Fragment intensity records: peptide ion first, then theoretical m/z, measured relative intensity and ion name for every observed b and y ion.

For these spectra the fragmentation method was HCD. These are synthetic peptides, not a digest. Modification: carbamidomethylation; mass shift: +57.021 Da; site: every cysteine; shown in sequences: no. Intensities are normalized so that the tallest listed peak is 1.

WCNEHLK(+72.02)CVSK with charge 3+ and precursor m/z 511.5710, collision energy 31
    147.113 <1.00> <y1>
    234.145 <0.66> <y2>
    333.213 <0.11> <y3>
    403.726 <0.07> <y6++>
    493.244 <0.02> <y4>
    536.776 <0.01> <y8++>

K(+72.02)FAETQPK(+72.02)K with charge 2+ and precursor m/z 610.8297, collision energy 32
    147.113 <0.17> <y1>
    347.229 <0.08> <y2>
    348.192 <0.41> <b2>
    419.229 <0.36> <b3>
    444.282 <1.00> <y3>
    548.271 <0.04> <b4>
    572.340 <0.07> <y4>
    649.319 <0.06> <b5>
    673.388 <0.25> <y5>
    777.378 <0.05> <b6>
    802.430 <0.22> <y6>
    873.468 <0.72> <y7>
    1020.536 <0.22> <y8>
    1074.547 <0.01> <b8>

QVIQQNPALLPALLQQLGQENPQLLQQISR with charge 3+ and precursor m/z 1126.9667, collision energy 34
    175.119 <0.34> <y1>
    228.134 <0.19> <b2>
    262.151 <0.20> <y2>
    503.294 <0.38> <y4>
    631.352 <0.41> <y5>
    744.436 <0.45> <y6>
    857.520 <0.42> <y7>
    1082.632 <1.00> <y9>
    1105.636 <0.22> <b10>
    1196.675 <0.66> <y10>
    1325.717 <0.42> <y11>
    1453.776 <0.30> <y12>
    1510.797 <0.71> <y13>
    1623.881 <0.27> <y14>

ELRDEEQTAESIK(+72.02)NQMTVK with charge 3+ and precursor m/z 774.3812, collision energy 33
    147.113 <0.35> <y1>
    243.134 <0.04> <b2>
    246.181 <0.17> <y2>
    347.229 <0.28> <y3>
    399.235 <0.06> <b3>
    450.707 <0.08> <b7++>
    460.747 <0.13> <y7++>
    478.269 <0.22> <y4>
    501.230 <0.18> <b8++>
    514.262 <0.06> <b4>
    517.289 <0.02> <y8++>
    536.749 <0.07> <b9++>
    560.805 <0.02> <y9++>
    606.328 <0.13> <y5>
    643.305 <0.15> <b5>
    720.371 <0.70> <y6>
    772.347 <0.38> <b6>
    858.408 <0.02> <b14++>
    900.406 <0.49> <b7>
    904.441 <0.03> <y15++>
    920.487 <1.00> <y7>
    922.437 <0.02> <b15++>
    1001.453 <0.30> <b8>
    1033.571 <0.26> <y8>
    1072.491 <0.27> <b9>
    1120.603 <0.49> <y9>
    1201.533 <0.30> <b10>
    1249.646 <0.32> <y10>
    1288.565 <0.23> <b11>
    1320.683 <0.11> <y11>
    1401.649 <0.19> <b12>
    1421.730 <0.04> <y12>
    1601.765 <0.03> <b13>

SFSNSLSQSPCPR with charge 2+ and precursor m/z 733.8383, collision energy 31
    175.119 <1.00> <y1>
    235.108 <0.30> <b2>
    272.172 <0.17> <y2>
    322.140 <0.07> <b3>
    432.202 <0.02> <y3>
    436.183 <0.05> <b4>
    516.251 <0.22> <y9++>
    523.215 <0.04> <b5>
    529.255 <0.38> <y4>
    573.272 <0.20> <y10++>
    616.287 <0.26> <y5>
    744.346 <0.15> <y6>
    831.378 <0.51> <y7>
    944.462 <0.12> <y8>
    1031.494 <0.14> <y9>
    1145.537 <0.14> <y10>
    1232.569 <0.11> <y11>

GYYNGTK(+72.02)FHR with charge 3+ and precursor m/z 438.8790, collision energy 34
    175.119 <1.00> <y1>
    221.092 <0.12> <b2>
    312.178 <0.39> <y2>
    330.185 <0.07> <y4++>
    380.709 <0.07> <y5++>
    409.219 <0.21> <y6++>
    459.246 <0.64> <y3>
    466.241 <0.13> <y7++>
    659.362 <0.39> <y4>
    760.410 <0.16> <y5>
    817.432 <0.49> <y6>
    931.474 <0.23> <y7>

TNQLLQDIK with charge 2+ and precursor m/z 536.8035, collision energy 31
    147.113 <0.73> <y1>
    216.098 <0.80> <b2>
    260.197 <0.60> <y2>
    308.687 <0.02> <y5++>
    344.156 <0.47> <b3>
    375.224 <0.33> <y3>
    457.241 <0.20> <b4>
    503.282 <0.38> <y4>
    570.325 <0.03> <b5>
    616.366 <1.00> <y5>
    729.451 <0.64> <y6>
    813.410 <0.02> <b7>
    857.509 <0.41> <y7>
    971.552 <0.03> <y8>

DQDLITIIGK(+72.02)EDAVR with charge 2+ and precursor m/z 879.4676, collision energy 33
    175.119 <0.15> <y1>
    244.093 <0.26> <b2>
    274.187 <0.04> <y2>
    345.224 <0.20> <y3>
    359.120 <1.00> <b3>
    460.251 <0.07> <y4>
    472.204 <0.34> <b4>
    585.288 <0.06> <b5>
    589.294 <0.08> <y5>
    686.336 <0.06> <b6>
    789.410 <0.11> <y6>
    799.420 <0.01> <b7>
    846.432 <0.71> <y7>
    959.516 <0.69> <y8>
    1072.600 <0.26> <y9>
    1173.647 <0.95> <y10>
    1286.731 <0.34> <y11>
    1399.816 <0.04> <y12>
    1514.842 <0.05> <y13>

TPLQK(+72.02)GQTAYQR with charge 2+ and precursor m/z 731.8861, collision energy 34
    175.119 <0.17> <y1>
    199.108 <0.17> <b2>
    303.178 <0.08> <y2>
    312.192 <0.16> <b3>
    440.250 <0.18> <b4>
    466.241 <0.10> <y3>
    512.265 <0.02> <y8++>
    537.278 <0.11> <y4>
    576.294 <0.05> <y9++>
    632.836 <0.01> <y10++>
    638.326 <0.19> <y5>
    640.366 <0.06> <b5>
    681.362 <0.24> <y11++>
    697.388 <0.02> <b6>
    766.384 <0.10> <y6>
    823.406 <1.00> <y7>
    825.446 <0.02> <b7>
    1023.522 <0.75> <y8>
    1151.580 <0.54> <y9>
    1264.664 <0.33> <y10>
    1361.717 <0.02> <y11>

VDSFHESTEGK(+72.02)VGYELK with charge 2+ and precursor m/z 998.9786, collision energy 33
    147.113 <0.90> <y1>
    260.197 <0.92> <y2>
    586.262 <0.49> <b5>
    609.324 <0.81> <y5>
    708.393 <0.42> <y6>
    774.881 <0.62> <y13++>
    965.530 <0.53> <y8>
    1282.652 <0.90> <y11>
    1289.564 <0.63> <b11>
    1411.695 <1.00> <y12>

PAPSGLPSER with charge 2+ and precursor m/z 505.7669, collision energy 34
    169.097 <0.24> <b2>
    175.119 <0.27> <y1>
    266.150 <0.01> <b3>
    304.162 <0.01> <y2>
    353.182 <0.01> <b4>
    391.194 <0.03> <y3>
    410.203 <0.03> <b5>
    421.722 <0.51> <y8++>
    457.241 <0.02> <y9++>
    488.246 <0.65> <y4>
    601.330 <0.06> <y5>
    658.352 <0.41> <y6>
    745.384 <0.76> <y7>
    842.437 <1.00> <y8>
    913.474 <0.15> <y9>